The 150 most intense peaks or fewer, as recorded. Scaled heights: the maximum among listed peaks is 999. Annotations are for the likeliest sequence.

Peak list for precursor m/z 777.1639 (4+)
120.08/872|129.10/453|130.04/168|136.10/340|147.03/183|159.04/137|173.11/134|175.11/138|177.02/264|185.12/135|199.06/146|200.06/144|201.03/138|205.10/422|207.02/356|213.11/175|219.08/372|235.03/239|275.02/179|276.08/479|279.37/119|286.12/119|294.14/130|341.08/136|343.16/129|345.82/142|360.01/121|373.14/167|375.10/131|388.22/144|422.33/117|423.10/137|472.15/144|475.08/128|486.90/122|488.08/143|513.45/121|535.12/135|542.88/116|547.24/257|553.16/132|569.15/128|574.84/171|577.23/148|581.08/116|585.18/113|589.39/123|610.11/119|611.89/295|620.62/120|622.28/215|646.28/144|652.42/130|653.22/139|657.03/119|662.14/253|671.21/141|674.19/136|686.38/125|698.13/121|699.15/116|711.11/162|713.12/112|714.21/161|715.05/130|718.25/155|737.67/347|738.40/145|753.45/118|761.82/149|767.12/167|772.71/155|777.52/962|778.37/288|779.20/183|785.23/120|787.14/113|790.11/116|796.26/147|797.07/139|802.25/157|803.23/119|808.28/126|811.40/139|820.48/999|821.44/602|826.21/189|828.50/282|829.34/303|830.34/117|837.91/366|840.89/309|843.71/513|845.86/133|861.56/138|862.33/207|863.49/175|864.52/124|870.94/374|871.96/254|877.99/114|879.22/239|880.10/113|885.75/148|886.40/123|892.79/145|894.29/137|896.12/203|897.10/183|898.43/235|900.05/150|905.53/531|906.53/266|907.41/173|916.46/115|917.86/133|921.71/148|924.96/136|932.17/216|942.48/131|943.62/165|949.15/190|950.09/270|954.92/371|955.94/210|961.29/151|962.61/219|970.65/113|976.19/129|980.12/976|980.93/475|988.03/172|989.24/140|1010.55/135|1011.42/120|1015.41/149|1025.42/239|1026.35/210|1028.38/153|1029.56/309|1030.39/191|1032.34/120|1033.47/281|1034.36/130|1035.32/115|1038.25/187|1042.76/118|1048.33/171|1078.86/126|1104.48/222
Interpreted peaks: y1 +K at 147.03 | y3 +FK at 422.33 | y15²⁺ at 820.48 | y16²⁺ +T at 870.94 | y18²⁺ +FA at 980.12 | y19²⁺ +V at 1029.56 | b2 +AY at 235.03 | b5 +IDN at 577.23 | b6 +P at 674.19 | y1-H2O at 129.10 | a2 at 207.02 | imm(F) at 120.08 | imm(Y) at 136.10
Sequence: AYIDNPGAM[+15.9949]VVFATPGMLHAGLSLQIFKK
ID confidence: firm
Modified residues: oxidation on M9
Mass error: +2.4 ppm
Intensity explained: 18%
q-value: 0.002
Neutral mass: 3104.626 Da
Stretches of unproven order: A1-Y2, I3-N5, G7-V10, F12-A13, P15-I26, F27-K28

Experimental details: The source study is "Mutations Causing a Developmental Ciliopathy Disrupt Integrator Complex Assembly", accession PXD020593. Species listed for the study: Drosophila melanogaster and Homo sapiens. Recorded for this sample: strain: S2. enzyme=trypsin. Run on Orbitrap Fusion. Expect fragment mass errors of up to 0.5 m/z.